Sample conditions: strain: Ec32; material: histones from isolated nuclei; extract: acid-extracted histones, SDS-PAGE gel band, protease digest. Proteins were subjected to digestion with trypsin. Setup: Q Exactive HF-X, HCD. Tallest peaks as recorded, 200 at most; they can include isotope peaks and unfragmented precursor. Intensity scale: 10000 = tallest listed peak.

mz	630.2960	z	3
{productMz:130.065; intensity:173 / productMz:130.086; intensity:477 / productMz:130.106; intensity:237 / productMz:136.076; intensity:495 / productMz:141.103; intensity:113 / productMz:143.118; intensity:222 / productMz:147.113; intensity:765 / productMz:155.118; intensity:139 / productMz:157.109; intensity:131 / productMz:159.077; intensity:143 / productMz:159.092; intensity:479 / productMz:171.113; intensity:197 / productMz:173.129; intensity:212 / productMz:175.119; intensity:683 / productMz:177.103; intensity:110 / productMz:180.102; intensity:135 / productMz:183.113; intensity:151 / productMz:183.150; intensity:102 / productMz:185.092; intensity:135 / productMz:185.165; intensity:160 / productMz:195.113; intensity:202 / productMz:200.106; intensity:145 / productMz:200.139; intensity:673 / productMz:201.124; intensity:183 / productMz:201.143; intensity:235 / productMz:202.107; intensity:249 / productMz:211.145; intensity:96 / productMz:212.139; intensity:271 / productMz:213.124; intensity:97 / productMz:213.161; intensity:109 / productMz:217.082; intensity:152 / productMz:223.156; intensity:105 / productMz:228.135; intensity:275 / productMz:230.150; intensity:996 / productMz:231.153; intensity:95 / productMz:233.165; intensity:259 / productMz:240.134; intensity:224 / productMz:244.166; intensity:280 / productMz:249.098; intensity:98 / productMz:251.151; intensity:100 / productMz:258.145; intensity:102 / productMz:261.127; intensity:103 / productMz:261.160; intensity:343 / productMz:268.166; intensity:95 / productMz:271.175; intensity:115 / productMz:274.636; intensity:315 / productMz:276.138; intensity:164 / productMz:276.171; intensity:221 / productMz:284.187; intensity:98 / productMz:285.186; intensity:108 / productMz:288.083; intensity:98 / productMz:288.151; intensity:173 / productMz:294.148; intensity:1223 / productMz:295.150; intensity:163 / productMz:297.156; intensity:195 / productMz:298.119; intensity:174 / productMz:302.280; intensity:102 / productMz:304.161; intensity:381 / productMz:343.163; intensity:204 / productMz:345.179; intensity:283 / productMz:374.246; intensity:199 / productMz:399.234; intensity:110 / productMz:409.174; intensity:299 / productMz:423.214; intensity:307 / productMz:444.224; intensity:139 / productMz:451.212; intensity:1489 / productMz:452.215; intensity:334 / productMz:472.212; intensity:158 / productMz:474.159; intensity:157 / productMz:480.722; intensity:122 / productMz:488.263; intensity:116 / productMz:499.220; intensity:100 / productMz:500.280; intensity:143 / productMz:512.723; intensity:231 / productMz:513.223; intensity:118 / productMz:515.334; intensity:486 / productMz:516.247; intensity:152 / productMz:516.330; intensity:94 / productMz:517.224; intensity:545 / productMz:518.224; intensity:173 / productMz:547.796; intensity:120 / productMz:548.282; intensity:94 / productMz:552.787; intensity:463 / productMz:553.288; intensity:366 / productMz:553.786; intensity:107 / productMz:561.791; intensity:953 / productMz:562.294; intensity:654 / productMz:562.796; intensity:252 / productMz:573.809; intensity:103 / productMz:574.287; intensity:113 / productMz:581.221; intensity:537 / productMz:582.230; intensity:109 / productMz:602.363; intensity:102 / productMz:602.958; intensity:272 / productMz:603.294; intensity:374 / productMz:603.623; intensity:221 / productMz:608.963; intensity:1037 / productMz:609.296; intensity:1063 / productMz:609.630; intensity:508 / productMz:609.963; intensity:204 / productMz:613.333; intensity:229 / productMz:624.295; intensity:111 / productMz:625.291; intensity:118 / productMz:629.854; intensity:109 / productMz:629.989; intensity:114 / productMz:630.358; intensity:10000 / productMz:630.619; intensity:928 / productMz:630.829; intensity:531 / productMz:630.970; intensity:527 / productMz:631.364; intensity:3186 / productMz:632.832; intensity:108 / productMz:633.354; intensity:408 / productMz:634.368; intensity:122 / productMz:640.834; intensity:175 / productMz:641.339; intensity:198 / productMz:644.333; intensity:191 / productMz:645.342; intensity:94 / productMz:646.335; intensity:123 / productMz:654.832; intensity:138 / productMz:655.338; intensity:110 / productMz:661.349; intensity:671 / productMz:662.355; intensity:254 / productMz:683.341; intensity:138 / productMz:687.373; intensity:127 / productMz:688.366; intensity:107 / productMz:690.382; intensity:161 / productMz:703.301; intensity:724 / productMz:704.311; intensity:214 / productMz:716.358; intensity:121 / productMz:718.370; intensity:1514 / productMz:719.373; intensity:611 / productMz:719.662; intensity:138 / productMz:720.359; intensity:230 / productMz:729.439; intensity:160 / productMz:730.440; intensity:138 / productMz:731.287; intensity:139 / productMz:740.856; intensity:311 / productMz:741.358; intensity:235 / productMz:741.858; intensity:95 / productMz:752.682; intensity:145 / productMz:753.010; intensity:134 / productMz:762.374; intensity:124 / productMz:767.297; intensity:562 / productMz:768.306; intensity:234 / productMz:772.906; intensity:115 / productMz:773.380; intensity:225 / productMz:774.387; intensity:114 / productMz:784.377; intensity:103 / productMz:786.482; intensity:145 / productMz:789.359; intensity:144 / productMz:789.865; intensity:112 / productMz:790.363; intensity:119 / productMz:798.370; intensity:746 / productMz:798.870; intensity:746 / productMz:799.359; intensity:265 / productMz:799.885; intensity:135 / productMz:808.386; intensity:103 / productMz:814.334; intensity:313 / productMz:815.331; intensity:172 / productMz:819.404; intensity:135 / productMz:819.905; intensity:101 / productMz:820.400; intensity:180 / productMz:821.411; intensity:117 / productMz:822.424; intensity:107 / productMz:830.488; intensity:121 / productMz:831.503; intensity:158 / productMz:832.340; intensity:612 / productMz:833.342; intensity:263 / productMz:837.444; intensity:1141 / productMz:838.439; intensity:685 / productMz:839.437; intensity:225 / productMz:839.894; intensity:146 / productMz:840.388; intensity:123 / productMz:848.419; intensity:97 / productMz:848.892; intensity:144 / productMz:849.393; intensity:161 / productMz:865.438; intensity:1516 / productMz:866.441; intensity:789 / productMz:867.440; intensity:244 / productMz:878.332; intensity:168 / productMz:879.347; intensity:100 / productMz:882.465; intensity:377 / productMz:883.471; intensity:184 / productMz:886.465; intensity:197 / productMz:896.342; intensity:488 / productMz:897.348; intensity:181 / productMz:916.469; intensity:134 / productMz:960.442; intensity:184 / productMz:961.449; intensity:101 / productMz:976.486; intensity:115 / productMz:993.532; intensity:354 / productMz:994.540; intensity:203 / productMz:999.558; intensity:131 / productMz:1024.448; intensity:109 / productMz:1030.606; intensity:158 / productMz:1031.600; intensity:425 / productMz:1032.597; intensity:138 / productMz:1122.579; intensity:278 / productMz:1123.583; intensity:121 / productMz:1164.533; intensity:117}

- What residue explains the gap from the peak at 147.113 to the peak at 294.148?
  It works out to 147.035, which fits methionine (M) with oxidation (residue mass 147.035).

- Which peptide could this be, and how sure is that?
  RMYPLGFKEWGDDM(+15.99)K [0.99]

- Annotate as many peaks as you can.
  130.09 = y1-NH3+, 136.08 = imm. Y, 143.12 = int LG-CO, 147.11 = y1+, 159.09 = imm. W, 171.11 = int LG, 183.15 = int PL-CO, 211.15 = int PL, 230.15 = y2-CH4SO+, 231.15 = y2-CH4SO+ iso1, 240.13 = int KE-H2O, 258.15 = int KE, 268.17 = int PLG, 274.64 = b4++, 276.14 = y2-H2O+, 276.17 = int FK, 288.08 = int GDD, 288.15 = b2+, 294.15 = y2+, 295.15 = y2+ iso1, 345.18 = y3-CH4SO+, 409.17 = y3+, 423.21 = a3+, 444.22 = int KEW, 451.21 = b3+, 452.22 = b3+ iso1, 474.16 = int WGDD, 480.72 = y8-CH4SO++, 488.26 = b8-H2O++, 512.72 = y8++, 513.22 = y8++ iso1, 517.22 = y5-CH4SO+, 518.22 = y5-CH4SO+ iso1, 552.79 = b9-H2O++, 553.29 = b9-H2O++ iso1, 553.79 = b9-H2O++ iso2, 561.79 = b9++, 562.29 = b9++ iso1, 562.80 = b9++ iso2, 581.22 = y5+, 608.96 = parent-CH4SO+++, 609.30 = parent-CH4SO+++ iso1, 609.63 = parent-CH4SO+++ iso2, 609.96 = parent-CH4SO+++ iso3, 624.30 = parent-H2O+++, 633.35 = a5+, 654.83 = b10++, 655.34 = b10++ iso1, 661.35 = b5+, 662.36 = b5+ iso1, 683.34 = b11++, 703.30 = y6-CH4SO+, 704.31 = y6-CH4SO+ iso1, 718.37 = b6+, 719.37 = b6+ iso1, 740.86 = b12++, 741.36 = b12++ iso1, 741.86 = b12++ iso2, 767.30 = y6+, 768.31 = y6+ iso1, 789.36 = b13-H2O++, 789.87 = b13-H2O++ iso1, 790.36 = b13-H2O++ iso2, 798.37 = b13++, 798.87 = b13++ iso1, 837.44 = a7+, 848.42 = b7-NH3+, 865.44 = b7+, 866.44 = b7+ iso1, 867.44 = b7+ iso2, 878.33 = y7-H2O+, 896.34 = y7+, 897.35 = y7+ iso1, 960.44 = y8-CH4SO+, 961.45 = y8-CH4SO+ iso1, 993.53 = b8+, 994.54 = b8+ iso1, 1024.45 = y8+, 1122.58 = b9+, 1123.58 = b9+ iso1, 1164.53 = y10-CH4SO+
Likely co-fragmented peptide: LFLLEKPDER (2+), giving 175.12 = y1+, 261.16 = b2+, 304.16 = y2+, 374.25 = b3+, 644.33 = y5+, 773.38 = y6+, 886.47 = y7+